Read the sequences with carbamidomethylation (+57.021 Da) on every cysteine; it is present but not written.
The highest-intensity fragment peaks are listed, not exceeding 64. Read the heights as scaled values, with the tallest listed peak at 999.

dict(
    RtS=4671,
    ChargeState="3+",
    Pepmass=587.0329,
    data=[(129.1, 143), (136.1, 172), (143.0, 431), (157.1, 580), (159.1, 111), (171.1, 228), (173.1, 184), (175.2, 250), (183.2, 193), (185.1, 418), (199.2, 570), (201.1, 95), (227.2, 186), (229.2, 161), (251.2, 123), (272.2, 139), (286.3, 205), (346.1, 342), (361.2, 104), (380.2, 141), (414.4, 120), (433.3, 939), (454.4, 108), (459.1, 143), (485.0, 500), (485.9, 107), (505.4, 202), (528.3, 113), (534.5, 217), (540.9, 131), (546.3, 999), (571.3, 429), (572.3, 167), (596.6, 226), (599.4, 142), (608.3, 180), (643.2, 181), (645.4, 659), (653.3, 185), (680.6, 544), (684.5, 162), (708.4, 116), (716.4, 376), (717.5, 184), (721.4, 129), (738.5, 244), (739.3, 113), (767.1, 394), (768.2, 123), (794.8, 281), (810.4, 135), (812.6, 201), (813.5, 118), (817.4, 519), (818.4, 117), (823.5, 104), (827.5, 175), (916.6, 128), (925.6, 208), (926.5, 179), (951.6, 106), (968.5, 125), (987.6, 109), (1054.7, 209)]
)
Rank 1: LIVELHELKLPIVSR
Chance of being right: 99%
Other contenders: none
PTMs: none
Monoisotopic mass: 1758.0767 Da
Matched intensity: 28%
Backbone bonds with an ion: 11 of 14
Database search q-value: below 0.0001
Protein match: Zinc-ribbon domain-containing protein (MSMEI_2944, I7FL11)
Protein positions: 111-125
Protein's organism: Mycolicibacterium smegmatis
Annotation:
| m/z | ion |
|---|---|
| 157.1 | y1-H2O |
| 199.2 | a2 |
| 571.3 | y5 |
| 767.1 | y13²⁺ |
| 175.2 | y1 |
| 596.6 | y10²⁺ |
| 1054.7 | y9 |
| 925.6 | y8 |
| 286.3 | y5²⁺ |
| 812.6 | y7 |
| 227.2 | b2 |
| 653.3 | y11²⁺ |
| 572.3 | y5 13C |
| 684.5 | y6 |
| 813.5 | y7 13C |
| 361.2 | y3 |
| 823.5 | y14²⁺ |

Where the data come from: This one is from Mycolicibacterium smegmatis. Sample conditions: material: whole cells; medium: Middlebrook 7H9; time: mid-exponential phase (OD600 0.8); genotype: wild type. Digestion of the proteins employed trypsin. Data were collected on Orbitrap Fusion. Fragment tolerance: 0.5 m/z.